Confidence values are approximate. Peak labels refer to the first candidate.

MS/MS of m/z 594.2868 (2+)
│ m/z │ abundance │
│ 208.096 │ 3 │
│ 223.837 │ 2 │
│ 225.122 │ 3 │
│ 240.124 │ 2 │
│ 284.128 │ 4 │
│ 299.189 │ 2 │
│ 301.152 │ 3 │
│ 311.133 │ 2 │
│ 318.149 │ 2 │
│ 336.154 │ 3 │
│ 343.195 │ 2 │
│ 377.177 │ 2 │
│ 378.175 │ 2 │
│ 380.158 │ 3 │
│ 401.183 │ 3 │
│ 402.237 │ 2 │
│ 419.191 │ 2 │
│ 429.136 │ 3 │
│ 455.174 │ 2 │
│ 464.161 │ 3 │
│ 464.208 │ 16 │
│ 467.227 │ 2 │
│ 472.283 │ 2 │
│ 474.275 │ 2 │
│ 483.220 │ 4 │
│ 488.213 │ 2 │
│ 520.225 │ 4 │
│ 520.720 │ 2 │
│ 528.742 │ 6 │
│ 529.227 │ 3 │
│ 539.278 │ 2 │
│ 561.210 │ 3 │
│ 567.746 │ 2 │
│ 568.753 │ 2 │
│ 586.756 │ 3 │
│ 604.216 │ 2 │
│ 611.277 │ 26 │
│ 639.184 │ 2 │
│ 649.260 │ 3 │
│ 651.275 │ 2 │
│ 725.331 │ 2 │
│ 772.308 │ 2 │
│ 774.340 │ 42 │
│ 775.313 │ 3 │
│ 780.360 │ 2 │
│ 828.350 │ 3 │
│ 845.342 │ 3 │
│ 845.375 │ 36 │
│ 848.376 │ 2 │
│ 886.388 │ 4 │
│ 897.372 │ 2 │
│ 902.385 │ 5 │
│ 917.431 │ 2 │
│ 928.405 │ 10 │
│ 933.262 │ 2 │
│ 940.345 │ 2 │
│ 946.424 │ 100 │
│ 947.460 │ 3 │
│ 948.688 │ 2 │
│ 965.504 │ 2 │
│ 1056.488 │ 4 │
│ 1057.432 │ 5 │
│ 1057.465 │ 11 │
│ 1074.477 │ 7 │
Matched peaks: [(377.18, "y(3)"), (464.21, "y(4)"), (611.28, "y(5)"), (774.34, "y(6)"), (845.38, "y(7)"), (946.42, "y(8)"), (1074.48, "y(9)"), (343.20, "b(3)"), (828.35, "y(7)-NH3"), (928.41, "y(8)-H2O"), (1057.47, "y(9)-NH3"), (528.74, "y(9)-H2O++"), (529.23, "y(9)-NH3++"), (225.12, "b(2)-NH3"), (301.15, "internal QTA"), (336.15, "internal TAY"), (483.22, "internal TAYF")]
Likeliest peptide: IQTAYFSSDR
Estimated probability: 99%
Could also be: none in contention
Modified residues: none
Chemical formula: C52H78N14O18
Precursor error: -2.4 ppm
Bond coverage: 7 of 9
Protein match: DNA/RNA-binding protein Alba 3, putative (ALBA3, A0A0Y9YAR9)
Species: Plasmodium berghei
Observed mass: 1186.559 Da
Stretches of unproven order: S8-R10

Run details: Cleaved with trypsin.